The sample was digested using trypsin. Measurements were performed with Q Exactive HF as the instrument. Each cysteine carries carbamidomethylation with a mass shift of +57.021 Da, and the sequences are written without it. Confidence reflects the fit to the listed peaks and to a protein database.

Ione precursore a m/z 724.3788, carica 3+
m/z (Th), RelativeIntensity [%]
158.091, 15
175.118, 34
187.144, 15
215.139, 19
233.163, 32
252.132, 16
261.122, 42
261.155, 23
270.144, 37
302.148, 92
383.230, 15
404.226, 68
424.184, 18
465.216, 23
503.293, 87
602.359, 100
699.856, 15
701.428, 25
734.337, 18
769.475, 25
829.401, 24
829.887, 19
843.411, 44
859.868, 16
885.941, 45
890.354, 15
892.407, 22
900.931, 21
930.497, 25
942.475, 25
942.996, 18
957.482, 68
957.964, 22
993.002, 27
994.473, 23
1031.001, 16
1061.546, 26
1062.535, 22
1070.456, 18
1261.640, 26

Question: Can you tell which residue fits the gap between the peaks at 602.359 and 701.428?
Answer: Observed 99.069, residue mass 99.068, matched to valine (V).

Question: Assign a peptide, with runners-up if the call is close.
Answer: VSTILDGSHSLMNDVVVGTAR
Chance of being right: 0.99
Lower-ranked matches: none found

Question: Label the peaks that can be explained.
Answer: [(158.091, "y1-NH3"), (175.118, "y1"), (187.144, "int TI-CO"), (215.139, "int TI"), (270.144, "b3-H2O"), (383.230, "b4-H2O"), (404.226, "y4"), (503.293, "y5"), (602.359, "y6"), (699.856, "y13 2+"), (701.428, "y7"), (829.401, "y16 2+"), (885.941, "y17 2+"), (930.497, "y9"), (942.475, "y18 2+"), (993.002, "y19 2+"), (1061.546, "y10"), (1261.640, "y12")]

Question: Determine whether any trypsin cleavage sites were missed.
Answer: Missed sites: 0.

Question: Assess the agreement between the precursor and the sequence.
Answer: m/z calculated: 724.3757. Resulting error: +4.3 ppm.

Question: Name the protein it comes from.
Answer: HTH cro/C1-type domain-containing protein (BATR1942_09640, A0ABM5LYC3), residues 6 to 26.

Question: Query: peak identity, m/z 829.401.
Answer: m/z 829.401 is due to y16 2+, that is, the last 16 residues (DGSHSLMNDVVVGTAR), charge 2+.